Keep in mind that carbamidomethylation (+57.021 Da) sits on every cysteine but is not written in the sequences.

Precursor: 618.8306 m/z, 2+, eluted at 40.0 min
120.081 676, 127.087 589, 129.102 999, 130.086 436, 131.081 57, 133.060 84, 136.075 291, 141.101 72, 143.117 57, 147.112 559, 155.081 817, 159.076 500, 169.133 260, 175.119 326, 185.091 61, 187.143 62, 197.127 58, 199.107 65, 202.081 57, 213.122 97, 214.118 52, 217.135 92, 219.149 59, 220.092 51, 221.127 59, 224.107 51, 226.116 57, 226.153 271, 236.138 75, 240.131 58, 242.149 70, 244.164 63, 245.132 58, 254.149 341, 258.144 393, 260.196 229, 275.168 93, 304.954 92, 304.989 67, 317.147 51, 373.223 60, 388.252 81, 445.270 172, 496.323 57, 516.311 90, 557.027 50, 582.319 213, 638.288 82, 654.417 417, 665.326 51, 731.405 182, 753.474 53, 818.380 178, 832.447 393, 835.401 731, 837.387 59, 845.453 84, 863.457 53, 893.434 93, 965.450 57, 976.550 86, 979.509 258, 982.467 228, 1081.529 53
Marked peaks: 147.112 = y1 +K, 275.168 = y2 +Q, 388.252 = y3 +L, 445.270 = y4 +G, 516.311 = y5 +A, 731.405 = y7 +NT, 832.447 = y8 +T, 979.509 = y9 +F, 159.076 = b2 +TG, 258.144 = b3 +V, 129.102 = y1-H2O, 130.086 = y1-NH3, 240.131 = b3-H2O, 131.081 = a2, 242.149 = int AGL, 120.081 = F immonium
Top candidate: TGVFTNTAGLQK [99%]
Theoretical neutral mass: 1235.6510 Da | Intensity explained: 41% | Protein match: Regulator of telomere elongation helicase 1 (Rtel1, Q0VGM9) | Residues: 380-391 | Residues the ladder does not order: T1-G2, N6-T7

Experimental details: Sample origin: Mus musculus. Sample details: material: male germ cells; fraction: fraction 4. The peptides result from digestion with trypsin. Acquired on Q Exactive HF with HCD.